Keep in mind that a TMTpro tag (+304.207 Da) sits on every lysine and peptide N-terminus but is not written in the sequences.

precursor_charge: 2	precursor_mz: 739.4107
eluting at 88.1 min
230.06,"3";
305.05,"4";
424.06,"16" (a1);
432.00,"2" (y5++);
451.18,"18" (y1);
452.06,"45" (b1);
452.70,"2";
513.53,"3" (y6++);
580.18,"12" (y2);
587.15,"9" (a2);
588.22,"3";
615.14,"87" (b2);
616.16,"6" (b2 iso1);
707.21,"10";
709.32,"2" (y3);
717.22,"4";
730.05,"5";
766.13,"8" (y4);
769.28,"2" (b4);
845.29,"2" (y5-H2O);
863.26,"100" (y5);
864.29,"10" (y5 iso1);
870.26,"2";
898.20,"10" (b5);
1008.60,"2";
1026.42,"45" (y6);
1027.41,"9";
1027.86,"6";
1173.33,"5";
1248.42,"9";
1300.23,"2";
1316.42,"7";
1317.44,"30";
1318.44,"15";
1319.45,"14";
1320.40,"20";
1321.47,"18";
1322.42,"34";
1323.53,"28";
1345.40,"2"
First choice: FYPGEEK
Chance of being right: 0.99
PTMs: only the fixed ones | Mass error: -2.8 ppm | Matched intensity: 62% | Bond coverage: 6 of 6 | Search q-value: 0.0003 | Order not fixed by the main ion series: none

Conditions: Organism of origin: Bacillus phage SPO1. The sample: material: phage-infected cell lysate; extract: soluble protein after heat treatment (PISA); multiplexed conditions: buffer control, 3′3′-cGAMP 200 µM, 3′3′-cGG 200 µM; heat gradient 48–58 °C. Protein digestion was performed with trypsin. Fragmentation by CID; spectra measured on Orbitrap Eclipse. Fragment tolerance: 0.5 m/z.